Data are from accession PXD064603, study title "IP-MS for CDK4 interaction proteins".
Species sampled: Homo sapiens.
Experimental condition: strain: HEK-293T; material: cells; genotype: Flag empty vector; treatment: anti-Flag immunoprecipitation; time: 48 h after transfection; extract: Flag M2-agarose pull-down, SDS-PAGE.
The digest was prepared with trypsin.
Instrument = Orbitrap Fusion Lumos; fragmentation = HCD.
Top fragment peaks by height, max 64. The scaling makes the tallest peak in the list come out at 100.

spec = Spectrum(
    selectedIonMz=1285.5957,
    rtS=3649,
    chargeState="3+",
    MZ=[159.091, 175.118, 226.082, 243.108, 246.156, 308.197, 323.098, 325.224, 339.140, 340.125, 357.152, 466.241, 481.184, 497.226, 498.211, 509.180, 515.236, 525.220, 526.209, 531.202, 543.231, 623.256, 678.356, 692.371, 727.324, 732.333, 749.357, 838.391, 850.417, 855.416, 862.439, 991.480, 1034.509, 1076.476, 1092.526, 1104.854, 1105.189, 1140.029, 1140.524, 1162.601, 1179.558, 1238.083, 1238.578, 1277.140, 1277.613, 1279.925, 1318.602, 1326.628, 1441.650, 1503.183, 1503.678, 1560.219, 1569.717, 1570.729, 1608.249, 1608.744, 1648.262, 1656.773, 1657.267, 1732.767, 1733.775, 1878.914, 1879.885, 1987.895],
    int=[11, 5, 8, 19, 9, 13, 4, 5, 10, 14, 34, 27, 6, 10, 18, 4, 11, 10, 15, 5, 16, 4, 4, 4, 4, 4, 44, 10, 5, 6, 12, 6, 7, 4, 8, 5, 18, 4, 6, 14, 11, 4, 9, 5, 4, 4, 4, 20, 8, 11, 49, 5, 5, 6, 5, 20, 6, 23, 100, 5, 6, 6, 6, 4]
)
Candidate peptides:
* QNNWPPLPSWC(+57.02)PVKPC(+71.04)FYQDFSTEIPADYQR | 70%
* other | 30%
Identified fragments: {"175.118": "y1 +R", "466.241": "y3 +YQ", "749.357": "y6 +PAD", "862.439": "y7 +I", "991.480": "y8 +E", "1092.526": "y9 +T", "1179.558": "y10 +S", "1326.628": "y11 +F", "1441.650": "y12 +D", "1569.717": "y13 +Q", "1732.767": "y14 +Y", "1140.029": "y18^2+", "1238.083": "y20^2+ +PV", "1503.183": "y24^2+", "1608.249": "y26^2+ +PL", "1656.773": "y27^2+ +P", "243.108": "b2 +QN", "357.152": "b3 +N", "543.231": "b4 +W", "850.417": "b7 +PPL", "1034.509": "b9 +PS", "732.333": "y6-NH3", "1648.262": "y27-NH3^2+", "226.082": "b2-NH3", "339.140": "b3-H2O", "340.125": "b3-NH3", "525.220": "b4-H2O", "526.209": "b4-NH3", "623.256": "b5-NH3", "515.236": "a4", "1279.925": "prec-NH3^3+", "308.197": "int PPL", "325.224": "int PVK", "531.202": "int PSWC(+57.02)", "678.356": "int PPLPSW", "727.324": "int PSWC(+57.02)PV", "159.091": "imm(W)", "1140.524": "y18^2+ iso1", "1238.578": "y20^2+ iso1", "1570.729": "y13 iso1", "1733.775": "y14 iso1"}